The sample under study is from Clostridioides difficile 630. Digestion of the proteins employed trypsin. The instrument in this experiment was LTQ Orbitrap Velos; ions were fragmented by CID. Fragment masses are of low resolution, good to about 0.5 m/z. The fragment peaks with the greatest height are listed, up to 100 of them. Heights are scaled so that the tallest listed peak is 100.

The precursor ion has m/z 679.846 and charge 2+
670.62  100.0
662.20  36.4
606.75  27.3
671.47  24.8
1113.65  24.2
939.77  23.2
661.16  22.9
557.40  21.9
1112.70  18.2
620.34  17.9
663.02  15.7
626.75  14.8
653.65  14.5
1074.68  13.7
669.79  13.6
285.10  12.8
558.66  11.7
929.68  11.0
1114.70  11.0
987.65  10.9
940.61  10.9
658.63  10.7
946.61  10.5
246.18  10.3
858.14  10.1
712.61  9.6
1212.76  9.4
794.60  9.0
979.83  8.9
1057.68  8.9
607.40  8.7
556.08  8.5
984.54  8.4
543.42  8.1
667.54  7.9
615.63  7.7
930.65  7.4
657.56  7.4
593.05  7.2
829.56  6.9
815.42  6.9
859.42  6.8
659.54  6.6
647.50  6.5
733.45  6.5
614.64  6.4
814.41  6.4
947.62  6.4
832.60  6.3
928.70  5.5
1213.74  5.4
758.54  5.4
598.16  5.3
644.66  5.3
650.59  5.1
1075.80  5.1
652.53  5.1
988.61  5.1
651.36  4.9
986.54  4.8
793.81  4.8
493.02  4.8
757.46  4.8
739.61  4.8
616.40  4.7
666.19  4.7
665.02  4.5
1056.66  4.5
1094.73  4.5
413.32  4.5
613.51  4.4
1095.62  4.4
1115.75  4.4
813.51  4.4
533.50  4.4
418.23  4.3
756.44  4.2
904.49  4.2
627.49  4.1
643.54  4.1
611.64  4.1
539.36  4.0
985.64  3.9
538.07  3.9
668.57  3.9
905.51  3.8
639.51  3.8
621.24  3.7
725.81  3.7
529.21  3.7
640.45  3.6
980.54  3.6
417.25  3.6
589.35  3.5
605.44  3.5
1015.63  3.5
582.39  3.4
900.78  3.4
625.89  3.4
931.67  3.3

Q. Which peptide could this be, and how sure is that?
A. FHQNVSRDEVK
ID confidence: very strong

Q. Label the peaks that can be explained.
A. {"246.18": "y2", "285.10": "b2", "413.32": "b3", "557.40": "b9²⁺", "606.75": "y10²⁺ or b10²⁺", "670.62": "p-H2O²⁺", "733.45": "y6", "832.60": "y7", "946.61": "y8", "947.62": "y8 isotope", "984.54": "b8", "985.64": "b8 isotope", "1056.66": "y9-H2O", "1057.68": "y9-NH3", "1074.68": "y9", "1075.80": "y9 isotope", "1113.65": "b9", "1114.70": "b9 isotope", "1212.76": "b10", "1213.74": "b10 isotope"}

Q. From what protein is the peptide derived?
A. NAD-specific glutamate dehydrogenase (gluD, P27346), residues 76 to 86 (shared; other genes: 1).